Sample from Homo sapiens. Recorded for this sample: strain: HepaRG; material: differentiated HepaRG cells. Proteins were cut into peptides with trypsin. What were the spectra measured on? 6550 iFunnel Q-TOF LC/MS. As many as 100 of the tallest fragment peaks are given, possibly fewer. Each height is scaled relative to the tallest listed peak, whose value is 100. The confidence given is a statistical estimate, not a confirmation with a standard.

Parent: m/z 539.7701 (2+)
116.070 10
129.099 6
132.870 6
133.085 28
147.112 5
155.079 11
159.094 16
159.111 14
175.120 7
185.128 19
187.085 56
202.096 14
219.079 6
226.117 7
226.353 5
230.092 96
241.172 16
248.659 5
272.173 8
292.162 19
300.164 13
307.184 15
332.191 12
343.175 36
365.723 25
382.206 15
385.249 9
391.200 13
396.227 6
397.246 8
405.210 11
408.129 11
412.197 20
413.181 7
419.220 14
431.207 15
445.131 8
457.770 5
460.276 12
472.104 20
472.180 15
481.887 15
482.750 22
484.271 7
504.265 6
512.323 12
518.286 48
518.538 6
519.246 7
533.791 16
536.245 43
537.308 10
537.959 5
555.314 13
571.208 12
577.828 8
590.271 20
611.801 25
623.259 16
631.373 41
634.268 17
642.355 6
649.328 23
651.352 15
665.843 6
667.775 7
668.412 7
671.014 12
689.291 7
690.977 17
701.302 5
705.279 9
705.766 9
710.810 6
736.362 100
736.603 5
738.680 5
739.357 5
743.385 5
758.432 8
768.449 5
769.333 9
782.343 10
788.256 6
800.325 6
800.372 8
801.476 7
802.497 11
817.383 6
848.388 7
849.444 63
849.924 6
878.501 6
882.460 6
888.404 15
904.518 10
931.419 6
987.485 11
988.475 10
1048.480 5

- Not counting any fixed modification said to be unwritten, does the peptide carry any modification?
  Yes. The peptide carries the following: carbamylation on the N-terminus.

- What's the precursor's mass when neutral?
  The calculation (m/z − 1.00728) × 2 returns 1077.526 Da.

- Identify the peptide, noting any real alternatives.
  (carb)-WISIMTER - 90%

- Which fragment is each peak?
  159.094 (imm W) | 175.120 (y1) | 202.096 (a1) | 230.092 (b1) | 343.175 (b2) | 405.210 (y3) | 412.197 (b3-H2O) | 536.245 (y4) | 649.328 (y5) | 736.362 (y6) | 849.444 (y7)

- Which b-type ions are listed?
  b1 and b2.